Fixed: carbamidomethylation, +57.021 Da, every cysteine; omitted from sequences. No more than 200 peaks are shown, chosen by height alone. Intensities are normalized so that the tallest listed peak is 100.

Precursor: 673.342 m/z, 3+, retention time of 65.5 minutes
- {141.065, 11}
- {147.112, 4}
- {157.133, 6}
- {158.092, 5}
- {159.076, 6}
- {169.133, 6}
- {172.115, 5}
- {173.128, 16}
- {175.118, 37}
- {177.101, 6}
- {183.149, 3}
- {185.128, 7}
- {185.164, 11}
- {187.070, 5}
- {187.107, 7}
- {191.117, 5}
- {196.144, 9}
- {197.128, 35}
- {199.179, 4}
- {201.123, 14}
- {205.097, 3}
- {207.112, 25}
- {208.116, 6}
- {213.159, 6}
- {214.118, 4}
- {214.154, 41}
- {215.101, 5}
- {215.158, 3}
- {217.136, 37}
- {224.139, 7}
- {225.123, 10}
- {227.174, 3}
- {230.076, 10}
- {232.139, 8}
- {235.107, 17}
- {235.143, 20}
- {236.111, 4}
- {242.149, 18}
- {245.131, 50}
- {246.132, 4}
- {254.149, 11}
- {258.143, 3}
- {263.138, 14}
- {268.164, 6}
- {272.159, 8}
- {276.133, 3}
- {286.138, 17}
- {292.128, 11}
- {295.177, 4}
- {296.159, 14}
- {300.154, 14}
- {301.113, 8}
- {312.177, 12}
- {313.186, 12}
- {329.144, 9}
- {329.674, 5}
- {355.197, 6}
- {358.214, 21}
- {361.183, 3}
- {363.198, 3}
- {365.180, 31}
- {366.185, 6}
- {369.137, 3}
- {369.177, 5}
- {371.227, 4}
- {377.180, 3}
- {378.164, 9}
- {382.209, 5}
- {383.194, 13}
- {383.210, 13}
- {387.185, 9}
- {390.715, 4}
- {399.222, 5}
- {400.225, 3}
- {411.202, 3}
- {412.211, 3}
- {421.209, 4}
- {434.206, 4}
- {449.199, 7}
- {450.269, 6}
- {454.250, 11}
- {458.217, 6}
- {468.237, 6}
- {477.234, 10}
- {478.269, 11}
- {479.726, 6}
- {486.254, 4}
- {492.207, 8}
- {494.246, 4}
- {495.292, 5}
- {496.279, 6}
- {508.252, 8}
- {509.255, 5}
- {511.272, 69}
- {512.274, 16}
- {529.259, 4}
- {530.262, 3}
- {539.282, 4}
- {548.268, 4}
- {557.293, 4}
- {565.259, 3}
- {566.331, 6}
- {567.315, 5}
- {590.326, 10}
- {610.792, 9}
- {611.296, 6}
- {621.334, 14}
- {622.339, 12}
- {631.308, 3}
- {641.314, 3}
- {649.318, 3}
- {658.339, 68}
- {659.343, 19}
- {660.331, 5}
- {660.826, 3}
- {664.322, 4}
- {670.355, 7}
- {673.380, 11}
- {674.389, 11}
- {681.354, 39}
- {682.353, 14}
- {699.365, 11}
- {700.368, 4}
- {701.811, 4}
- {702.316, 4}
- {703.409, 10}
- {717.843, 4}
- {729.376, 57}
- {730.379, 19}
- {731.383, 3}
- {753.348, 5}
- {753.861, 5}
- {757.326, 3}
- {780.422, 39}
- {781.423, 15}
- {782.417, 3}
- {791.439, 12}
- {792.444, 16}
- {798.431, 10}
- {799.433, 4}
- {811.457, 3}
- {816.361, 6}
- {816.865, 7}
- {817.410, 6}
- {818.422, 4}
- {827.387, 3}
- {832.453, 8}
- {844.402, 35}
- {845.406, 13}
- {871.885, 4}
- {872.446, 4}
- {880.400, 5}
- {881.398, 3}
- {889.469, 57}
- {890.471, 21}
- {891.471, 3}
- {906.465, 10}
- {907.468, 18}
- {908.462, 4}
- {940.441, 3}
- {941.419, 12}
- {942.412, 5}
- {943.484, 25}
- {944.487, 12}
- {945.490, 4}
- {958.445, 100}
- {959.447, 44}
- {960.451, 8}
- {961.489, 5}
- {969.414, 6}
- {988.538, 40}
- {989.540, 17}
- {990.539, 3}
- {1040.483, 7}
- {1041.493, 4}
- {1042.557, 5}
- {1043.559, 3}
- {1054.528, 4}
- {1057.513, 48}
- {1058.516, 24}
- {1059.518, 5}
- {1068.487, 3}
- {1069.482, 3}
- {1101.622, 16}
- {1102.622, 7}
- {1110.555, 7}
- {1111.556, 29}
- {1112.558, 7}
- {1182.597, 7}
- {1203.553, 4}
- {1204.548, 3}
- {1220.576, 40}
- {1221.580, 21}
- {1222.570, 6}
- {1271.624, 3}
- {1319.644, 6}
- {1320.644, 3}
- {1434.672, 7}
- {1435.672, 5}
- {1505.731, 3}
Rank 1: QLASLADVYVNDAFGAAHR (confidence 99%)
Mods: none
Chemical formula: C89H136N26O28
Calculated mass: 2017.0017 Da
Cleavages seen: 15 of 18
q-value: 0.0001
Observed mass: 2017.004 Da
Fragment annotation: 141.065 is int. AS-H2O | 157.133 is int. LA-CO | 158.092 is y1-NH3 | 159.076 is int. AS | 173.128 is int. SL-CO | 175.118 is y1 | 177.101 is int. FG-CO | 185.128 is int. LA | 187.070 is int. AD | 187.107 is int. DV-CO | 201.123 is int. SL | 205.097 is int. FG | 214.118 is int. VN | 214.154 is a2 | 215.101 is int. DV | 215.158 is a2 iso1 | 224.139 is b2-H2O | 225.123 is b2-NH3 | 230.076 is int. ND | 235.143 is int. VY-CO | 242.149 is b2 | 254.149 is int. LAS-H2O | 263.138 is int. VY | 272.159 is int. LAS | 276.133 is int. AFG | 286.138 is int. ADV | 295.177 is b3-H2O | 296.159 is b3-NH3 | 300.154 is int. LAD | 301.113 is int. NDA | 312.177 is y2 | 313.186 is b3 | 329.144 is int. VND | 329.674 is y6++ | 377.180 is int. YVN | 378.164 is int. DVY | 382.209 is b4-H2O | 383.194 is b4-NH3 | 383.210 is y3 | 387.185 is int. SLAD | 399.222 is int. LADV | 449.199 is int. ADVY | 454.250 is y4 | 477.234 is int. DVYV | 479.726 is y9++ | 492.207 is int. YVND | 494.246 is y5-NH3 | 495.292 is b5-H2O | 496.279 is b5-NH3 | 511.272 is y5 | 512.274 is y5 iso1 | 529.259 is y10++ | 566.331 is b6-H2O | 567.315 is b6-NH3 | 610.792 is y11++ | 611.296 is y11++ iso1 | 641.314 is y6-NH3 | 658.339 is y6 | 659.343 is y6 iso1 | 660.331 is y12++ | 660.826 is y12++ iso1 | 681.354 is b7-H2O | 682.353 is b7-H2O iso1 | 699.365 is b7 | 700.368 is b7 iso1 | 717.843 is y13++ | 729.376 is y7 | 730.379 is y7 iso1 | 731.383 is y7 iso2 | 780.422 is b8-H2O | 781.423 is b8-H2O iso1 | 798.431 is b8 | 799.433 is b8 iso1 | 844.402 is y8 | 845.406 is y8 iso1 | 940.441 is y9-H2O | 941.419 is y9-NH3 | 943.484 is b9-H2O | 944.487 is b9-H2O iso1 | 945.490 is b9-H2O iso2 | 958.445 is y9 | 959.447 is y9 iso1 | 960.451 is y9 iso2 | 961.489 is b9 | 1040.483 is y10-NH3 | 1041.493 is y10-NH3 iso1 | 1042.557 is b10-H2O | 1043.559 is b10-H2O iso1 | 1057.513 is y10 | 1058.516 is y10 iso1 | 1059.518 is y10 iso2 | 1203.553 is y11-NH3 | 1204.548 is y11-NH3 iso1 | 1220.576 is y11 | 1221.580 is y11 iso1 | 1271.624 is b12-H2O | 1319.644 is y12 | 1320.644 is y12 iso1 | 1434.672 is y13 | 1435.672 is y13 iso1
Probably mixed in: YAGFDGIIFEGR/2 at m/z 672.83, with 232.139 is y2 | 235.107 is b2 | 292.128 is b3 | 361.183 is y3 | 508.252 is y4 | 621.334 is y5 | 791.439 is y7 | 906.465 is y8 | 1110.555 is y10

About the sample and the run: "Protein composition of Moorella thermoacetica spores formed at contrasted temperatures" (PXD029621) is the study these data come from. The sample originates from Moorella thermoacetica ATCC 39073. The study asks how sporulation temperature affects the structure and protein composition of Moorella thermoacetica spores. Spores were produced at the optimal (55 °C) or low-limit (45 °C) temperature, and total spore protein extracts were compared by label-free shotgun proteomics on three biological replicates per temperature. The sample: strain: ATCC 39073; material: spores; treatment: sporulation at 55 °C; medium: meat liver agar; extract: total spore protein extract. Proteolytic enzyme: trypsin. Data were collected with HCD fragmentation on Exactive Plus.